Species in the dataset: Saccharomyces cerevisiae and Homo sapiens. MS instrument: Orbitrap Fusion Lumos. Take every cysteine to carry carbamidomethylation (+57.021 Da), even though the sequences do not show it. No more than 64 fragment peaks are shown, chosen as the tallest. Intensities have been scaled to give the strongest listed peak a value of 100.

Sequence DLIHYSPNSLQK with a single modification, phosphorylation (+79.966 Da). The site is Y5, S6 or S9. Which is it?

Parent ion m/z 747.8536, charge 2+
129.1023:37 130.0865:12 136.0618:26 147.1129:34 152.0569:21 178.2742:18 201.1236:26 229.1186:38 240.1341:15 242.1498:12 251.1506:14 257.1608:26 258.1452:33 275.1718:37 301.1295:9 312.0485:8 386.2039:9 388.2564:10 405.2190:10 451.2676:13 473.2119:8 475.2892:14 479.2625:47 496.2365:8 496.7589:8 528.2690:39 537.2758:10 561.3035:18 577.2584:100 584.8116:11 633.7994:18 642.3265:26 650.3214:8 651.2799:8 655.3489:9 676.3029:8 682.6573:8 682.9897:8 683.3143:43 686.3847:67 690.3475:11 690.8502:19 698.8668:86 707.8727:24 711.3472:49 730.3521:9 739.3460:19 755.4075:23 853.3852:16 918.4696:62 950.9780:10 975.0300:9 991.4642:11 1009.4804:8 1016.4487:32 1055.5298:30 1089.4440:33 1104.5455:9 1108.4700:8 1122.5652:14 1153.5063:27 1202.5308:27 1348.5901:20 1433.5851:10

S6 carries the modification: DLIHYS[Phospho]PNSLQK. Take b5 at 642.3265 and y7 at 853.3852: this evidence fits S6 and not Y5. Agreement with y4 at 475.2892 and y6 at 686.3847 is found for S6 but not for S9.

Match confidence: almost certain, 99%
Peak annotations:
y1-H2O 129.1023
y1-NH3 130.0865
y1 147.1129
a2 201.1236
b2 229.1186
int LQ 242.1498
int IH 251.1506
y2-H2O 257.1608
y2-NH3 258.1452
y2 275.1718
int HY 301.1295
y3 388.2564
a4 451.2676
y4 475.2892
b4 479.2625
y9-H3PO4++ 528.2690
y9++ 577.2584
y10-H3PO4++ 584.8116
y10++ 633.7994
b5 642.3265
y6 686.3847
y11++ 690.3475
precursor-H3PO4++ 698.8668
b6-H3PO4 711.3472
precursor-NH3++ 739.3460
y7-H3PO4 755.4075
y7 853.3852
y8-H3PO4 918.4696
b9-H3PO4 1009.4804
y8 1016.4487
y9-H3PO4 1055.5298
b9-H2O 1089.4440
b10-H3PO4 1122.5652
y9 1153.5063
b10-H2O 1202.5308
b11 1348.5901